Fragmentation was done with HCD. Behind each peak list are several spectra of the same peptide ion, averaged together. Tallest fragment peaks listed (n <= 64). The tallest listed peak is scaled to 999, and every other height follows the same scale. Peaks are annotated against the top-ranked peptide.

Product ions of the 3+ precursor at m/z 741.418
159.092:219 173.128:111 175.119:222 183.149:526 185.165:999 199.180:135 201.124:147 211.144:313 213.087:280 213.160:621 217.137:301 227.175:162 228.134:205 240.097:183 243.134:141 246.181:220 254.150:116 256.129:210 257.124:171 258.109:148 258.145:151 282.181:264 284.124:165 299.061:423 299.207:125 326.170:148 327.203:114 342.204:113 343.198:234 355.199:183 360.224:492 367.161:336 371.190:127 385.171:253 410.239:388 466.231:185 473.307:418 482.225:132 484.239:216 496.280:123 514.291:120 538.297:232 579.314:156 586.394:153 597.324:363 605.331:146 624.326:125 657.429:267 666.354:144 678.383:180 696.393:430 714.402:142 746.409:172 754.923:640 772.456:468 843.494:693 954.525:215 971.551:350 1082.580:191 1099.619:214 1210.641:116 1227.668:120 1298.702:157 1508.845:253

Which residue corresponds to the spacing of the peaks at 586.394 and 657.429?
The observed gap, 71.035, agrees with the residue mass of alanine (A), 71.037.

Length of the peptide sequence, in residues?
21 amino acid residues.

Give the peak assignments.
246.181 y2 +VK
360.224 y3 +N
473.307 y4 +L
586.394 y5 +L
657.429 y6 +A
772.456 y7 +N[+0.9840]
843.494 y8 +A
971.551 y9 +Q
1099.619 y10 +Q
1227.668 y11 +Q
1298.702 y12 +A
1508.845 y14 +PL
754.923 y14 2+
213.160 b2 +VI
342.204 b3 +E
514.291 b5 +TA
714.402 b7 +TV
343.198 y3-NH3
954.525 y9-NH3
1082.580 y10-NH3
1210.641 y11-NH3
746.409 y14-NH3 2+
496.280 b5-H2O
597.324 b6-H2O
696.393 b7-H2O
185.165 a2
173.128 int. TV-CO
183.149 int. PL-CO
199.180 int. LL-CO
201.124 int. TV
211.144 int. PL
227.175 int. LL
228.134 int. LN
243.134 int. IE
257.124 int. QQ
258.109 int. AN[+0.9840]A
282.181 int. PLA
327.203 int. LNV
371.190 int. AN[+0.9840]AL
410.239 int. PLAQ
538.297 int. PLAQQ
666.354 int. PLAQQQ

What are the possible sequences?
VIETATVPLAQQQAN[+0.9840]ALLNVK
Assignment confidence: 0.99
Other candidates: none

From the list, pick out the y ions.
y2, y3, y4, y5, y6, y7, y8, y9, y10, y11, y12 and y14.

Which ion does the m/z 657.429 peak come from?
The signal at m/z 657.429 corresponds to y6, namely the last 6 residues (ALLNVK), charge 1+.

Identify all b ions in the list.
b2, b3, b5 and b7.